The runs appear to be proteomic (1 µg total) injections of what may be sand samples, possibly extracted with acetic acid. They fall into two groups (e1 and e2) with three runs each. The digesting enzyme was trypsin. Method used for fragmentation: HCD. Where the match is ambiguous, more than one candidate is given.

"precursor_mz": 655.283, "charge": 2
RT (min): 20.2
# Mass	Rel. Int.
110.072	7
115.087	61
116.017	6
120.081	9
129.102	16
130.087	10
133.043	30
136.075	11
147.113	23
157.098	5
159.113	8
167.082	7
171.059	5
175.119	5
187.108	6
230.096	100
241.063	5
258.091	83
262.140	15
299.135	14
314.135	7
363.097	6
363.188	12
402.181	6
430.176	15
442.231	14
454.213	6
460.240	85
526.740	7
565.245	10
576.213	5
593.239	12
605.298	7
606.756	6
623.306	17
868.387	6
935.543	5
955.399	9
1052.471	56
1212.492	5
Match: PC[+57.0215]PSNMYPTDK
Probability correct: 99%
Also possible: none close
Molecular formula: C55H84N14O19S2; Calculated monoisotopic mass: 1308.5479 Da; Explained intensity: 76%; Cleavages seen: 8 of 10; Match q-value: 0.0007; Residues the ladder does not order: P3-S4, N5-M6
Fragment assignments: 147.113 is y1 | 262.140 is y2 | 363.188 is y3 | 460.240 is y4 | 623.306 is y5 | 868.387 is y7 | 1052.471 is y9 | 526.740 is y9++ | 1212.492 is y10 | 606.756 is y10++ | 258.091 is b2 | 129.102 is y1-H2O | 130.087 is y1-NH3 | 442.231 is y4-H2O | 605.298 is y5-H2O | 230.096 is a2 | 299.135 is int PSN | 314.135 is int PTD | 430.176 is int PSNM | 593.239 is int PSNMY | 133.043 is imm C(cam) | 136.075 is imm Y